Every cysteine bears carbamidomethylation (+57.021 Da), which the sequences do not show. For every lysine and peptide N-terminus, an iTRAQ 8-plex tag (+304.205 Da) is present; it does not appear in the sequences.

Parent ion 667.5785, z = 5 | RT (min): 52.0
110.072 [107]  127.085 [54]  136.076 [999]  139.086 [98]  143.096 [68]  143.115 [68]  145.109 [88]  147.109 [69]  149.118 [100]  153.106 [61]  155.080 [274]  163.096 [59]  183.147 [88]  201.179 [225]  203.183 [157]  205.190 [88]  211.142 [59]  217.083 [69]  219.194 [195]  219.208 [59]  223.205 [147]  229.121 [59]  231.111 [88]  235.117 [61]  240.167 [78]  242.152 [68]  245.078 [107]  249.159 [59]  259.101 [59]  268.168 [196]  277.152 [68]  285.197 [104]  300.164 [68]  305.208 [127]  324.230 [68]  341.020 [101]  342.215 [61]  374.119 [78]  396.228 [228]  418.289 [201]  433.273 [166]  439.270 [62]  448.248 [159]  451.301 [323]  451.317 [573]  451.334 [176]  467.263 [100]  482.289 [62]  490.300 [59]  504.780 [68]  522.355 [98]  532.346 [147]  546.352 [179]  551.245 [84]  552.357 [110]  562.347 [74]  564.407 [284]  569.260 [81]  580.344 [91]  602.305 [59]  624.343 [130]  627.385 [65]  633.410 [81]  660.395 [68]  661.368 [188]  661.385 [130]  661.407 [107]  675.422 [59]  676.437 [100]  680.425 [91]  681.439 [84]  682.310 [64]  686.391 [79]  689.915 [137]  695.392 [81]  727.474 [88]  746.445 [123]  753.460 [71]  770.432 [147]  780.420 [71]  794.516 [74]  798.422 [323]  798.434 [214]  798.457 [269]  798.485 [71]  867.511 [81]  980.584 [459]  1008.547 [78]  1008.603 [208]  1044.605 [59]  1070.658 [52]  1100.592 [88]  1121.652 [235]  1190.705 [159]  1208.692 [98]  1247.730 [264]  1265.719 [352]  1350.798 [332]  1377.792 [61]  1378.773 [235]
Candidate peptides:
1. QVEHPLLSGLLYPGLQALDEEYLK (confidence 0.99)
Modifications: only the fixed ones | Theoretical neutral mass: 3332.8482 Da | Precursor error: +2.4 ppm | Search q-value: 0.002 | Species: Felis catus | Order not fixed by the main ion series: Y12-L18, D19-E21
Annotation:
y1: 451.317
y2: 564.407
y3: 727.474
y6: 1100.592
b1: 433.273
b2: 532.346
b3: 661.385
b4: 798.434
b5++: 448.248
b7: 1121.652
b8: 1208.692
b9: 1265.719
b10: 1378.773
b10++: 689.915
b11++: 746.445
b4-H2O: 780.420
b8-H2O: 1190.705
b9-H2O: 1247.730
b13-H2O++: 867.511
internal PGL: 268.168
internal PLL: 324.230
internal DEE: 374.119
internal PGLQ: 396.228
internal PGLQA: 467.263
internal PGLQAL: 580.344
imm(H): 110.072
imm(Y): 136.076

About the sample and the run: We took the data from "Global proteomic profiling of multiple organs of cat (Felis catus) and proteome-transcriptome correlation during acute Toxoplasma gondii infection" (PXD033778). The biological source of the sample is Felis catus. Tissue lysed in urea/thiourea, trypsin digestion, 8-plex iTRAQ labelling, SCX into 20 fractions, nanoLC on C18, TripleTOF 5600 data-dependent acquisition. Sample conditions: time: 7 days post-infection. The proteins underwent trypsin digestion. The spectra were recorded on TripleTOF 5600.